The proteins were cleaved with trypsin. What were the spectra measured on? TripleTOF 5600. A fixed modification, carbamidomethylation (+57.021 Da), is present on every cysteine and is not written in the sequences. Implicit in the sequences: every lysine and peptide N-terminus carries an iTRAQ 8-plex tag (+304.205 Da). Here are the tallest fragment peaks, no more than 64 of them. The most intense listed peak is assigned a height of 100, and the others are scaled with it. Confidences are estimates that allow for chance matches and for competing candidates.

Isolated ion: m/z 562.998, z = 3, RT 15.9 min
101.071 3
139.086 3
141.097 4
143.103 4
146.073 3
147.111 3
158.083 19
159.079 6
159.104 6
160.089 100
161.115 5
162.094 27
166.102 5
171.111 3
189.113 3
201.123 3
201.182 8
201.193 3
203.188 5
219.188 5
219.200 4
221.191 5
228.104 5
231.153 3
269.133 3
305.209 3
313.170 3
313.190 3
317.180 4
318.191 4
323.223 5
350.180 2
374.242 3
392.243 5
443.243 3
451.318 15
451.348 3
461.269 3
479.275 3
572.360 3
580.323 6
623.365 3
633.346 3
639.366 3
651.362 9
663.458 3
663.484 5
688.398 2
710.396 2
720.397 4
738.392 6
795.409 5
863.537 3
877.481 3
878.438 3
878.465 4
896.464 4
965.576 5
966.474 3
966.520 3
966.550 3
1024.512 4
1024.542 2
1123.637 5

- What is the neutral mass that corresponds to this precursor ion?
  First m/z − 1.00728, then × 3: 1685.972 Da.

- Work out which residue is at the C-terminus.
  Lysine (K)

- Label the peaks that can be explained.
  451.318 -> y(1) +K, 663.458 -> y(3) +VL, 392.243 -> b(1) +S, 479.275 -> b(2) +S, 580.323 -> b(3) +T, 651.362 -> b(4) +A, 738.392 -> b(5) +S, 795.409 -> b(6) +G, 896.464 -> b(7) +T, 1024.512 -> b(8) +Q, 639.366 -> y(10)-18^2, 461.269 -> b(2)-18, 633.346 -> b(4)-18, 878.465 -> b(7)-18, 623.365 -> a(4), 710.396 -> a(5), 101.071 -> imm(Q)

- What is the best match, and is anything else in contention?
  SSTASGTQVLK
Probability correct: 99%
Competing matches: nothing close

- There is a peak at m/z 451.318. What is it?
  mz=451.318; ion=y(1); description=the last residue (K), charge 1+

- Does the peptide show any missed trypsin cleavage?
  Missed sites: 0.

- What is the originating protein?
  Integrin alpha-5 (Itga5, P11688), residues 904 to 914.